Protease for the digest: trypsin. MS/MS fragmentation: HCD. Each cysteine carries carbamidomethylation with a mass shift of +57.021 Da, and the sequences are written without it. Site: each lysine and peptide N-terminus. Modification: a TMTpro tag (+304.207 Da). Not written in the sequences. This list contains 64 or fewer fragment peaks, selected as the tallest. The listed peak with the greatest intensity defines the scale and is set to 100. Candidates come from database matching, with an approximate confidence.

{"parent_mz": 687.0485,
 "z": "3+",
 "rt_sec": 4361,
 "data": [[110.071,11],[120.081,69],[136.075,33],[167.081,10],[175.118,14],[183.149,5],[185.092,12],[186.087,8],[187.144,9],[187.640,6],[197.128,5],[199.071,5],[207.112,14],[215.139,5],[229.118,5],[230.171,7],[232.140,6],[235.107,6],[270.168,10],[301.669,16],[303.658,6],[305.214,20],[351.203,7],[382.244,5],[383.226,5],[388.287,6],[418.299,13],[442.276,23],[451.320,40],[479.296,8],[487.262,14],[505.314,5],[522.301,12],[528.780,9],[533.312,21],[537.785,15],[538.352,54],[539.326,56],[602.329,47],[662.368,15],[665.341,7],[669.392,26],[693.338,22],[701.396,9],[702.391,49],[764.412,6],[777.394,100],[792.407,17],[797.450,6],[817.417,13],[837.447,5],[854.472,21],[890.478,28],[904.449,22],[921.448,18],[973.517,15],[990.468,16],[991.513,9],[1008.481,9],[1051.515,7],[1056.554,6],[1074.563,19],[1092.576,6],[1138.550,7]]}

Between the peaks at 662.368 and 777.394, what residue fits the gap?
Delta = 115.026; match: aspartate (D) (residue mass 115.027).

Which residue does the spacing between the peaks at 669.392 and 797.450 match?
gap=128.058; residue=glutamine (Q); residue mass=128.059

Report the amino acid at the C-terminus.
Lysine, symbol K.

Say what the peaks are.
451.320	y1 +K
538.352	y2 +S
669.392	y3 +M
797.450	y4 +Q
854.472	y5 +G
418.299	b1 +L
662.368	b3 +DE
777.394	b4 +D
890.478	b5 +L
1092.576	b7 +TT
837.447	y5-NH3
973.517	b6-H2O
1074.563	b7-H2O
305.214	intact tag

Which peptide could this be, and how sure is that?
LDEDLTTLGQMSK [99%]